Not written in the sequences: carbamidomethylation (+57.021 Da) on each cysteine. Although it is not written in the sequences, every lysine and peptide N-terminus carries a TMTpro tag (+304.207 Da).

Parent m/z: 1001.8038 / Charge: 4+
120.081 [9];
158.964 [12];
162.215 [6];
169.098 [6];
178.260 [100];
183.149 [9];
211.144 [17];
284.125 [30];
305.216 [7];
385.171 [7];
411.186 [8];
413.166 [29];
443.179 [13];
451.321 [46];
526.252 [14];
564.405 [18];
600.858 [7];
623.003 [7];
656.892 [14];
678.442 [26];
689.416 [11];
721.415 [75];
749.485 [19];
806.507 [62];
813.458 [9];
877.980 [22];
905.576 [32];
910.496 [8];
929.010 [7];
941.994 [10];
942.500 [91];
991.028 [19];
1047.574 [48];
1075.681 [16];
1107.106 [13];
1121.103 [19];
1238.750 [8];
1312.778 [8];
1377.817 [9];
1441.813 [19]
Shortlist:
  KM(+15.99)DVTIEPSEEPLFPADELYGIVGANLK: 99%
Theoretical neutral mass: 4003.1686 Da; Precursor mass error: +4.4 ppm; Intensity explained: 78%; Backbone bonds with an ion: 16 of 27; Taxon: Mus musculus; Measured neutral mass: 4003.186 Da
Fragment assignments:
m/z 120.081: Imm-F
m/z 169.098: internal PA
m/z 183.149: internal PL-CO
m/z 211.144: internal PL
m/z 284.125: internal PAD
m/z 305.216: cleaved tag
m/z 413.166: internal PADE
m/z 443.179: internal EPSE
m/z 451.321: y(1)
m/z 526.252: internal PADEL
m/z 564.405: y(2)
m/z 656.892: b(6)^2
m/z 678.442: y(3)
m/z 721.415: b(7)^2
m/z 749.485: y(4)
m/z 806.507: y(5)
m/z 813.458: b(9)^2
m/z 877.980: b(10)^2
m/z 905.576: y(6)
m/z 942.500: b(11)^2
m/z 991.028: b(12)^2
m/z 1047.574: b(13)^2
m/z 1075.681: y(8)
m/z 1121.103: b(14)^2
m/z 1238.750: y(9)
m/z 1312.778: b(6)
m/z 1377.817: b(7)-CH4SO
m/z 1441.813: b(7)

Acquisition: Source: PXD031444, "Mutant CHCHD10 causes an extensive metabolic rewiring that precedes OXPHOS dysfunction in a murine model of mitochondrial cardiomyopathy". The sample derives from Mus musculus. Sample conditions: material: heart. The digesting enzyme was trypsin. For these measurements the instrument was Orbitrap Fusion Lumos and fragmentation was done by HCD.